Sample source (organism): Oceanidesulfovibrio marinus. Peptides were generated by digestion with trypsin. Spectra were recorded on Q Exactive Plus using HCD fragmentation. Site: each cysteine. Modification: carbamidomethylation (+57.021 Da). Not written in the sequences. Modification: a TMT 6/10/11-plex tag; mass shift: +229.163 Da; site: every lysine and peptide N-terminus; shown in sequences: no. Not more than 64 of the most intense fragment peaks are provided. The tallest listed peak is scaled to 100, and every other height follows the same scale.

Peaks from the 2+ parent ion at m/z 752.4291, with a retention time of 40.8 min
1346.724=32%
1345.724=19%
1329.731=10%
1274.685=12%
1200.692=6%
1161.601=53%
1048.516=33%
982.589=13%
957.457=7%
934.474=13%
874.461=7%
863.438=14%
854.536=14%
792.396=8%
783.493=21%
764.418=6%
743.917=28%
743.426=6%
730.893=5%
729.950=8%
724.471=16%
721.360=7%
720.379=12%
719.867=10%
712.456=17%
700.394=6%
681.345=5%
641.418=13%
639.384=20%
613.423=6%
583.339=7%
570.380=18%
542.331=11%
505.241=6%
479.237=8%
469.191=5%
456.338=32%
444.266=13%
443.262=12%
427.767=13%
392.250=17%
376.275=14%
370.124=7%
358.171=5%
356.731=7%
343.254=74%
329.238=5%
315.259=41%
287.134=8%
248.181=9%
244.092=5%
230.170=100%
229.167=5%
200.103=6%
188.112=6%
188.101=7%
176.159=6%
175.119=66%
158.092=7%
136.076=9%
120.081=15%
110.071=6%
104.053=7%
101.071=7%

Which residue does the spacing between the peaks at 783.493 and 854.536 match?
The gap comes to 71.043. The residue that fits is alanine (A), residue mass 71.037.

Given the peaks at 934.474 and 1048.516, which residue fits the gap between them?
With a residue mass of 114.043, asparagine (N) matches the gap of 114.042.

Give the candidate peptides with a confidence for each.
ILNAAAAQFAER, high, 99%

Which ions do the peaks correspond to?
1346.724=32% ?
1345.724=19% ?
1329.731=10% b11
1274.685=12% ?
1200.692=6% b10
1161.601=53% y11
1048.516=33% y10
982.589=13% b8
957.457=7% ?
934.474=13% y9
874.461=7% ?
863.438=14% y8
854.536=14% b7
792.396=8% y7
783.493=21% b6
764.418=6% ?
743.917=28% p-NH3^2
743.426=6% p-H2O^2
730.893=5% ?
729.950=8% ?
724.471=16% ?
721.360=7% y6
720.379=12% ?
719.867=10% ?
712.456=17% b5
700.394=6% ?
681.345=5% ?
641.418=13% b4
639.384=20% ?
613.423=6% a4
583.339=7% ?
570.380=18% b3
542.331=11% ?
505.241=6% y4-NH3
479.237=8% ?
469.191=5% ?
456.338=32% b2
444.266=13% ?
443.262=12% ?
427.767=13% ?
392.250=17% ?
376.275=14% ?
370.124=7% ?
358.171=5% y3-NH3
356.731=7% ?
343.254=74% b1
329.238=5% ?
315.259=41% a1
287.134=8% y2-NH3
248.181=9% ?
244.092=5% ?
230.170=100% cleaved tag
229.167=5% ?
200.103=6% int(AQ)
188.112=6% ?
188.101=7% ?
176.159=6% ?
175.119=66% y1
158.092=7% y1-NH3
136.076=9% ?
120.081=15% imm F
110.071=6% ?
104.053=7% ?
101.071=7% imm Q

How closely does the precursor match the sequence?
Error in ppm: +1.9 (calculated m/z 752.4277).